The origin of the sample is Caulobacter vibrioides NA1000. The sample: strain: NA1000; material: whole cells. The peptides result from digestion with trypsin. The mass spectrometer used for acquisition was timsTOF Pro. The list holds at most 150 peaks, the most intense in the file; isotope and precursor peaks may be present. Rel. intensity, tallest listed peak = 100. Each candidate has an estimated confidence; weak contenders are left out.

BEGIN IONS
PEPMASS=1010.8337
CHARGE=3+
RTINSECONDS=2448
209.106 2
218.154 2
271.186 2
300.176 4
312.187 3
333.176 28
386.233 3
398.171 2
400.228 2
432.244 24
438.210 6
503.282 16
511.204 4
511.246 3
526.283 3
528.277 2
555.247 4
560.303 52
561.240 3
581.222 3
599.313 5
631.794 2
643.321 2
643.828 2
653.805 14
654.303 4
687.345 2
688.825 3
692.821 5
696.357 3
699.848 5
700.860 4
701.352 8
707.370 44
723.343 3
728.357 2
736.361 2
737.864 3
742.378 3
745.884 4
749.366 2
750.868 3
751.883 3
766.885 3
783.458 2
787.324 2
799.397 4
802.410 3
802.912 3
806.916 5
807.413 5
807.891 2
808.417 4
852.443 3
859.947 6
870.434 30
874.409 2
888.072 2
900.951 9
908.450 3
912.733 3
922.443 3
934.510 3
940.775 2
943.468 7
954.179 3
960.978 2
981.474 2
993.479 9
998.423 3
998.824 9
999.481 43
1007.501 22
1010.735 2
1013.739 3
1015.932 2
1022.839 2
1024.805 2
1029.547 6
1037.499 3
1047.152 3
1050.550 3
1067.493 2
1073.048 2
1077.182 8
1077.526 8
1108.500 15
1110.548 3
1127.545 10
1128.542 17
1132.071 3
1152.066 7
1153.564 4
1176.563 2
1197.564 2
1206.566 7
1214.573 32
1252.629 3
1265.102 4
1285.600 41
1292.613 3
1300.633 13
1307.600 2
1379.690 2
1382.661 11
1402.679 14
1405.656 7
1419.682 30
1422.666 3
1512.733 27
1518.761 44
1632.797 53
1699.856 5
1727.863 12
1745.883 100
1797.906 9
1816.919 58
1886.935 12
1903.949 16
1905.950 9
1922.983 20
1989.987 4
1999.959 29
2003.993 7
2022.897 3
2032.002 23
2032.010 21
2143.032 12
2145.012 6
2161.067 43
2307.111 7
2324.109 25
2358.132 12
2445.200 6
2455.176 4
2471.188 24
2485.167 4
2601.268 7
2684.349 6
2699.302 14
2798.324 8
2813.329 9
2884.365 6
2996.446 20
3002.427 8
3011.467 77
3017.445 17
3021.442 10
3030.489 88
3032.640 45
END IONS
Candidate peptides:
1. TLNQAAEGHADPTLVNLASQEYFGAVDAK | 0.99
Calculated mass: 3029.4730 Da | Mass error: +2.1 ppm | Matched intensity: 62% | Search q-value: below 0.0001 | Protein's organism: Caulobacter vibrioides | Measured neutral mass: 3029.479 Da | Stretches of unproven order: T1-A5, G8-H9, P12-T13
Ions assigned: 333.176 is y3 +DAK, 432.244 is y4 +V, 503.282 is y5 +A, 560.303 is y6 +G, 707.370 is y7 +F, 870.434 is y8 +Y, 999.481 is y9 +E, 1127.545 is y10 +Q, 1214.573 is y11 +S, 1285.600 is y12 +A, 699.848 is y13²⁺ +L, 1512.733 is y14 +N, 1922.983 is y18, 1152.066 is y22²⁺, 528.277 is b5, 599.313 is b6 +A, 728.357 is b7 +E, 922.443 is b9 +GH, 993.479 is b10 +A, 1108.500 is b11 +D, 653.805 is b13²⁺ +PT, 1419.682 is b14 +L, 1518.761 is b15 +V, 1632.797 is b16 +N, 1745.883 is b17 +L, 1816.919 is b18 +A, 1903.949 is b19 +S, 2032.010 is b20 +Q, 2161.067 is b21 +E, 2324.109 is b22 +Y, 2471.188 is b23 +F, 2813.329 is b27, 2884.365 is b28 +A, 981.474 is y9-H2O, 1905.950 is y18-NH3, 2798.324 is y27-H2O, 511.246 is b5-NH3, 750.868 is b15-H2O²⁺, 807.891 is b16-H2O²⁺, 1727.863 is b17-H2O, 1886.935 is b19-NH3, 943.468 is b19-H2O²⁺, 1007.501 is b20-H2O²⁺, 2143.032 is b21-H2O, 2307.111 is b22-NH3, 1153.564 is b22-H2O²⁺, 3030.489 is p, 654.303 is b13²⁺ 13C